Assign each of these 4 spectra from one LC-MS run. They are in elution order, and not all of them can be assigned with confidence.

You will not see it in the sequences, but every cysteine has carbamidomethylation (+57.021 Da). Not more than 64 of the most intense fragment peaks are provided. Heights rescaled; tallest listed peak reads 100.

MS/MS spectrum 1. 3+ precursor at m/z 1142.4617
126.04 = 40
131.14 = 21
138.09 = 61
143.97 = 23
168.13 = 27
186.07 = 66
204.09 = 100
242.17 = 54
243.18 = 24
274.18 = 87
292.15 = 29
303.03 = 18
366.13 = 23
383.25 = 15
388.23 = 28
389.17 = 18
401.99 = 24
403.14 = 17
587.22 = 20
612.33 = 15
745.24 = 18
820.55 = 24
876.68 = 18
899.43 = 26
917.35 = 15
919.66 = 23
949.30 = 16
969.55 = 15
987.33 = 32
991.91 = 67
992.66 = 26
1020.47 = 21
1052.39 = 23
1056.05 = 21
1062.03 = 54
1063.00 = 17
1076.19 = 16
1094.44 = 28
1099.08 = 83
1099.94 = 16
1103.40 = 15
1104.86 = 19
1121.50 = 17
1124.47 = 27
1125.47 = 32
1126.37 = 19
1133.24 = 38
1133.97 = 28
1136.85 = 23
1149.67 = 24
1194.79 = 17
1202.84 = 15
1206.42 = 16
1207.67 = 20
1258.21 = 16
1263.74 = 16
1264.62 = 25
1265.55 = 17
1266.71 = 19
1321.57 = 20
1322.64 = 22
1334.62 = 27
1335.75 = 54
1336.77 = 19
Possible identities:
  IQCAAGYEQSEHNVCQDIDECTAGTHN(+0.98)CR as its M+1 isotope (prob. 0.85)
Modified residues: deamidation on N27
Chemical formula: C134H206N44O54S4
Calculated mass: 3423.3609 Da
Organism: Homo sapiens
Peak annotations:
168.13 → y2^2
587.22 → y4
745.24 → y6
917.35 → y8
1206.42 → y10
1321.57 → y11
919.66 → y15^2
1094.44 → y18^2
1202.84 → y20^2
1266.71 → y21^2
1062.03 → y27^3
242.17 → b2
401.99 → b3
1052.39 → b18^2
899.43 → y8-18

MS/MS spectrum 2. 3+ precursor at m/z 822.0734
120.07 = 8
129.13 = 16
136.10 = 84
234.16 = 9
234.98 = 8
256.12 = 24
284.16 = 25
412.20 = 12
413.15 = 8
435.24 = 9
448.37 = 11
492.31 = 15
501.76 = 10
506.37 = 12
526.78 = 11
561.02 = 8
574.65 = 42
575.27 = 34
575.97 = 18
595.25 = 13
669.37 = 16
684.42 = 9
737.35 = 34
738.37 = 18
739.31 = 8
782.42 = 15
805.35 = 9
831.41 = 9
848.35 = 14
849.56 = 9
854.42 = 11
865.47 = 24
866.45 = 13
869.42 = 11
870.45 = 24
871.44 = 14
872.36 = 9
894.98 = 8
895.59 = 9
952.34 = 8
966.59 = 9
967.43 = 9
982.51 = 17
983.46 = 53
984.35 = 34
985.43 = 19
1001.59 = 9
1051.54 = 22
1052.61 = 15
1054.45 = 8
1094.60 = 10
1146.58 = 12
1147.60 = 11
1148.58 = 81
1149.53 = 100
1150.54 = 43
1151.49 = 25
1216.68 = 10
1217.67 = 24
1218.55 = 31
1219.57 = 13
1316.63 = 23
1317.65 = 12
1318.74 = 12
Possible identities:
  KAFCSFQ(+0.98)IYAVPWQGTMTLSK (prob. 0.75)
Peak annotations:
234.16 → y2
448.37 → y4
737.35 → y7
865.47 → y8
1051.54 → y9
1148.58 → y10
574.65 → y10^2
1318.74 → y12
870.45 → b7
983.46 → b8
492.31 → b8^2
1146.58 → b9
1217.67 → b10
1316.63 → b11
129.13 → y1-18
120.07 → F immonium
136.10 → Y immonium
738.37 → y7+i
866.45 → y8+i
871.44 → b7+i
984.35 → b8+i
1052.61 → y9+i
1317.65 → b11+i

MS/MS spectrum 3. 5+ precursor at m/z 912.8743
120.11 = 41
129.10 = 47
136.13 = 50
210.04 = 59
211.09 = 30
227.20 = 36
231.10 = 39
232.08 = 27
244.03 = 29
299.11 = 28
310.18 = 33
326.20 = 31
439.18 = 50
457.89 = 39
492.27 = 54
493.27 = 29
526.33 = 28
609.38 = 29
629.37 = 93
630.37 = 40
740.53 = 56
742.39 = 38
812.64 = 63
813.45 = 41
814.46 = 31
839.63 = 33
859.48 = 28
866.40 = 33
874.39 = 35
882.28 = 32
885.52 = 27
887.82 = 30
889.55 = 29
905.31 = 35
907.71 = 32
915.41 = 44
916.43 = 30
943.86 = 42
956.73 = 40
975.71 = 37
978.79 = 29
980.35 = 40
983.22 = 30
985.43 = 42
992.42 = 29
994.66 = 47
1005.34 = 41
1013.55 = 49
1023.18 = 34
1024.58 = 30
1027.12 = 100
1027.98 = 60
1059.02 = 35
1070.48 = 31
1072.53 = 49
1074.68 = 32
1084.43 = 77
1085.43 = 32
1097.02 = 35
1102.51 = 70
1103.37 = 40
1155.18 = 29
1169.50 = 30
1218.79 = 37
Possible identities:
  EPTESTQQLNKPEVLEVTLNRPFLFAVYDQ(+0.98)SATALHFLGR (prob. 0.25)
  EPTESTQQ(+0.98)LNKPEVLEVTLNRPFLFAVYDQSATALHFLGR (prob. 0.15)
  EPTESTQ(+0.98)QLNKPEVLEVTLNRPFLFAVYDQSATALHFLGR (prob. 0.15)
  EPTESTQQLNKPEVLEVTLN(+0.98)RPFLFAVYDQSATALHFLGR (prob. 0.10)
Peak annotations (top candidate):
232.08 → y2
492.27 → y4
629.37 → y5
742.39 → y6
813.45 → y7
457.89 → y8^2
985.43 → y9
1072.53 → y10
740.53 → y13^2
1027.12 → y27^3
1102.51 → y29^3
227.20 → b2
439.18 → b4-18
120.11 → F immonium
136.13 → Y immonium
630.37 → y5+i

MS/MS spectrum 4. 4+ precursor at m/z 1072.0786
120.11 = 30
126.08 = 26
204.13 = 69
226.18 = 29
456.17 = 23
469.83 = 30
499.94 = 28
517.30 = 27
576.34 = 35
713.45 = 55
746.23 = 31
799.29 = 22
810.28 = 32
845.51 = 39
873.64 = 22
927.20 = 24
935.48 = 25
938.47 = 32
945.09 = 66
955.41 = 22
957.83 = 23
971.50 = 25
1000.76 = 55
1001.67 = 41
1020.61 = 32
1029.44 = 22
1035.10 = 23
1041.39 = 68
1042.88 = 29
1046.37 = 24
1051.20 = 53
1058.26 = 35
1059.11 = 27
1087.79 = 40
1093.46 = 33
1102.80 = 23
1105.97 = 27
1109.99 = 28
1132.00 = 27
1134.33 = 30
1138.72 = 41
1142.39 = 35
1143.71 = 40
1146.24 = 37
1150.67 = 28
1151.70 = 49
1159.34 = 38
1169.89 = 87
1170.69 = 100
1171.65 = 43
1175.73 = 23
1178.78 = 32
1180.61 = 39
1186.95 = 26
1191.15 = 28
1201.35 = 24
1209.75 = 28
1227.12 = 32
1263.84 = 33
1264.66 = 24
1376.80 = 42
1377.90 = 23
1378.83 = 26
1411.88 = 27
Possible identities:
  TIHLTM(+15.99)PQLVLQGSYDLQDLLAQAELPAILHTELNLQK as its M+1 isotope (prob. 0.75)
  TIHLTM(+15.99)PQLVLQGSYDLQ(+0.98)DLLAQAELPAILHTELNLQK (prob. 0.05)
Peak annotations (top candidate):
845.51 → y7
1376.80 → y12
945.09 → y17^2
1058.26 → y19^2
1159.34 → y31^3
713.45 → b6
938.47 → b8
469.83 → b8^2
1150.67 → b10
1263.84 → b11
1142.39 → b20^2
1264.66 → b11+i
1377.90 → y12+i

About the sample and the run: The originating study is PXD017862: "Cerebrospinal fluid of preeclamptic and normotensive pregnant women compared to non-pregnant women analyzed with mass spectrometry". Source species: Homo sapiens. The study asks whether pregnancy-related proteins in cerebrospinal fluid are associated with preeclampsia. CSF collected at spinal anesthesia from preeclamptic women, normotensive pregnant women and non-pregnant women was compared by label-free proteomics. CSF (1 mL) taken before anesthetic administration, centrifuged within one hour, stored at -80 °C; label-free LC-MS/MS on an Orbitrap Fusion Lumos. Sample details: material: cerebrospinal fluid; clinical group: non-pregnant. Cleaved with trypsin. Note that the data were acquired on Orbitrap Fusion Lumos with HCD fragmentation. Low-resolution MS/MS; allow 0.5 m/z on fragment masses.